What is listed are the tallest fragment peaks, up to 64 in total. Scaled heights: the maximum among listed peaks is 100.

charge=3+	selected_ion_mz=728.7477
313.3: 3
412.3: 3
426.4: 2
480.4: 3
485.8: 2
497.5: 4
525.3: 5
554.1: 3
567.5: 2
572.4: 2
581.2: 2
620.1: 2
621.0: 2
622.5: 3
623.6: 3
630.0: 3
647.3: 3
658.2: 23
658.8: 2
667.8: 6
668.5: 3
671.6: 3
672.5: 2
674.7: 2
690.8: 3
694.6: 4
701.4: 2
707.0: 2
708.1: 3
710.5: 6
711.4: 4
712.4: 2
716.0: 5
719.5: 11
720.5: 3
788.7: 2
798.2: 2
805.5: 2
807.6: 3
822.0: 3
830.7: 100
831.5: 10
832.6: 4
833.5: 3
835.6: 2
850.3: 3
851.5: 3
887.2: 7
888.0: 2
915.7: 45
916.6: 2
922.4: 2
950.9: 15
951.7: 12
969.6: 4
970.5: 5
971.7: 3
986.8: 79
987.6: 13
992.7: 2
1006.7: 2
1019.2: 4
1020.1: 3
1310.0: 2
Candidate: LVAAGLPNNPPRWPEVGAVVK - 99%
Chemical formula: C101H162N28O26
Mass error: -0.1 ppm
Intensity explained: 62%
Cleavages seen: 8 of 20
Residues the ladder does not order: L1-V2, N8-P14, V16-K21
Annotation:
| m/z | ion |
|---|---|
| 412.3 | b(5)+ |
| 525.3 | b(6)+ |
| 572.4 | y(6)+ |
| 622.5 | b(7)+ |
| 658.2 | y(19)+++ |
| 701.4 | y(7)+ |
| 719.5 | b(8)-NH3+ |
| 720.5 | b(8)-NH3+ M+1 |
| 830.7 | y(15)++ |
| 887.2 | y(16)++ |
| 915.7 | y(17)++ |
| 950.9 | y(18)++ |
| 986.8 | y(19)++ |

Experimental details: Species in the dataset: Bathymodiolus thermophilus and Bathymodiolus azoricus. Recorded for this sample: material: gill tissue. The peptides result from digestion with trypsin. Fragments were measured at unit resolution, so match them within 0.5 m/z.